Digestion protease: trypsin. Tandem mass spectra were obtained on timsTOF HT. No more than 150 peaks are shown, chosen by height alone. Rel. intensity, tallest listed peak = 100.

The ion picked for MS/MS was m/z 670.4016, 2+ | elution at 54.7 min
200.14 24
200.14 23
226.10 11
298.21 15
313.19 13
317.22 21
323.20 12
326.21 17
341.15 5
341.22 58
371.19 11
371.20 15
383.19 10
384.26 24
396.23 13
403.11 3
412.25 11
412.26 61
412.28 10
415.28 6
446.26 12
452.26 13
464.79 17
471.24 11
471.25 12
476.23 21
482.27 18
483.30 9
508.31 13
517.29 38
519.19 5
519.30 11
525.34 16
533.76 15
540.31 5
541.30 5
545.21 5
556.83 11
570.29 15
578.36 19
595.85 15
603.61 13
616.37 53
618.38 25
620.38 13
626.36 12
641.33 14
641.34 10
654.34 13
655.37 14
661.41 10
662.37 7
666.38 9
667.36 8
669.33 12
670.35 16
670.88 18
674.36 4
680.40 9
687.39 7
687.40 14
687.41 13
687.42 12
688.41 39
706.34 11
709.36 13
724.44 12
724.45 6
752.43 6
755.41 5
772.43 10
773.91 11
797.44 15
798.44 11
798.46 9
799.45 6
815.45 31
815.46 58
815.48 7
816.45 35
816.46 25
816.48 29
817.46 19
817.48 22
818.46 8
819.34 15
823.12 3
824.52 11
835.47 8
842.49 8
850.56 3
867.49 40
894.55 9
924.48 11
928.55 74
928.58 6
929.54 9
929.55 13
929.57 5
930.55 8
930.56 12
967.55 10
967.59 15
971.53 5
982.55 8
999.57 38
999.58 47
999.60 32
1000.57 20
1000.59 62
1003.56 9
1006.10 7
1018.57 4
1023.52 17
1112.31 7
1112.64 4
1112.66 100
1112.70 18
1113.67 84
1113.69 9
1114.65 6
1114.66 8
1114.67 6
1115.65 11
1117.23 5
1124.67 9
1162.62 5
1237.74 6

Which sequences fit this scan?
NILAIQAVAEAVK (very strong, 99%)

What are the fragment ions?
a2 at 200.14, int AIQ at 313.19, y3 at 317.22, b3-H2O at 323.20, b3 at 341.22, b4 at 412.26, y4 at 446.26, y9(2+) at 464.79, b5-NH3 at 508.31, y5 at 517.29, b5 at 525.34, y11(2+) at 556.83, y6 at 616.37, y7 at 687.40, b7 at 724.44, y8-H2O at 797.44, y8-H2O 13C at 798.44, y8-H2O 13C2 at 799.45, y8 at 815.46, y8 13C at 816.46, b9 at 894.55, y9 at 928.55, y9 13C at 929.55, y9 13C2 at 930.55, y10-NH3 at 982.55, y10 at 999.58, y11 at 1112.66, y11 13C at 1113.67

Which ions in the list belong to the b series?
b3, b4, b5, b7 and b9.